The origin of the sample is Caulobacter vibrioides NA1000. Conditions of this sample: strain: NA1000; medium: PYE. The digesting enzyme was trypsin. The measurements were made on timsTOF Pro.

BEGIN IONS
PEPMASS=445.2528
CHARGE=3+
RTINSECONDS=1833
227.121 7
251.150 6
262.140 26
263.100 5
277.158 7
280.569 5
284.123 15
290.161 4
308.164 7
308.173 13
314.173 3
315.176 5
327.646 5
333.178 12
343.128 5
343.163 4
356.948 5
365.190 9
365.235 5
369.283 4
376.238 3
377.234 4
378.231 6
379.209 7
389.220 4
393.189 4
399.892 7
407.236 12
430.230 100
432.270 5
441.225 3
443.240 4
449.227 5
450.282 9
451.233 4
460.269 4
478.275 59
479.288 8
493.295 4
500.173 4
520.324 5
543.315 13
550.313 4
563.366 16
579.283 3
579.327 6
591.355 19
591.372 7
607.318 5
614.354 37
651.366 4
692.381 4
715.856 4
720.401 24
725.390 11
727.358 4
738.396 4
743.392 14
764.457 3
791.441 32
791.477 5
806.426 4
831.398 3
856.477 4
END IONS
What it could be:
- LHGVALEALPADK, probability 99%
Modifications: none
Theoretical neutral mass: 1332.7402 Da
Precursor error: -2.7 ppm
Intensity explained: 69%
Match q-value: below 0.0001
Protein: Peptidase, M14 family (CCNA_00313, A0A0H3C5L8)
Position in protein: 447-459
Precursor neutral mass: 1332.737 Da
Labelled peaks:
b2 251.150
y2 262.140
internal-PAD 284.123
b3-H2O 290.161
b3 308.173
internal-ALE 314.173
y3 333.178
internal-HGVA 365.190
b4 407.236
y4 430.230
a5 450.282
b5-H2O 460.269
b5 478.275
y5 543.315
a6 563.366
b6 591.355
y6 614.354
b7 720.401
y7-H2O 725.390
y7 743.392
b8 791.441
y8 856.477